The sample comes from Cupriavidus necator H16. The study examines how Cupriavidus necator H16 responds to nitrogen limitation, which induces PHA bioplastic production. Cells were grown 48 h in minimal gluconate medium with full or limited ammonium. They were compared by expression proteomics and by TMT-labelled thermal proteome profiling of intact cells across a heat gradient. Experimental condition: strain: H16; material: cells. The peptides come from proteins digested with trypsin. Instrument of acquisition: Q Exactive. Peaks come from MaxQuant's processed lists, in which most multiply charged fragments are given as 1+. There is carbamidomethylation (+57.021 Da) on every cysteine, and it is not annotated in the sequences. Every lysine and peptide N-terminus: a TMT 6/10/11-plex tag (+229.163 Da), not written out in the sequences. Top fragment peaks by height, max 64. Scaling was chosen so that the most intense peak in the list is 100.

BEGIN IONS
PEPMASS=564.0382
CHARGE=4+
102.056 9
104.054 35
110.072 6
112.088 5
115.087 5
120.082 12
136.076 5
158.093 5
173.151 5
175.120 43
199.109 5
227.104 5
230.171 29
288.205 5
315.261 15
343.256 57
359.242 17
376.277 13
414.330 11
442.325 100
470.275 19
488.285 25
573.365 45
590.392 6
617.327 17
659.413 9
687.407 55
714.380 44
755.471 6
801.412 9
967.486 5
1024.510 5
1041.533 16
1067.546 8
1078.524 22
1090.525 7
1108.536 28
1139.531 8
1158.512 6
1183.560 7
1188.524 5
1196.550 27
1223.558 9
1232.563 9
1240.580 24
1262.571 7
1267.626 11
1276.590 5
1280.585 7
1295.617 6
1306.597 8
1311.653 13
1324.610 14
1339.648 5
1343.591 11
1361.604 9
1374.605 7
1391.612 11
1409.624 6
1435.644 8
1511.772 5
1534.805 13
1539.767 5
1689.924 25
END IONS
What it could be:
#1 LVMNIETDGVISPEEAIR, carrying a calcium ion in place of two protons (+37.947 Da) at an undetermined site	90%
Source protein: DNA-directed RNA polymerase subunit alpha (rpoA, Q0K645)
Taxon: Cupriavidus necator
Measured neutral mass: 2252.124 Da
Fragment assignments: 175.12 y1+ | 288.21 y2+ | 359.24 y3+ | 488.29 y4+ | 617.33 y5+ | 714.38 y6+ | 801.41 y7+ | 1223.56 y11+ | 1324.61 y12+ | 343.26 b1+ | 442.33 b2+ | 573.37 b3+ | 687.41 b4+ | 1183.56 b8+ | 1240.58 b9+ | 1339.65 b10+ | 1539.77 b12+ | 158.09 y1-NH3+ | 470.28 y4-H2O+ | 1306.60 y12-H2O+ | 1435.64 y13-H2O+ | 315.26 a1+ | 414.33 a2+ | 659.41 a4+ | 1311.65 a10+ | 1511.77 a12+ | 199.11 internal PE-CO | 227.10 internal PE | 102.06 imm E | 104.05 imm M | 112.09 imm R-NH3 | 230.17 tag ion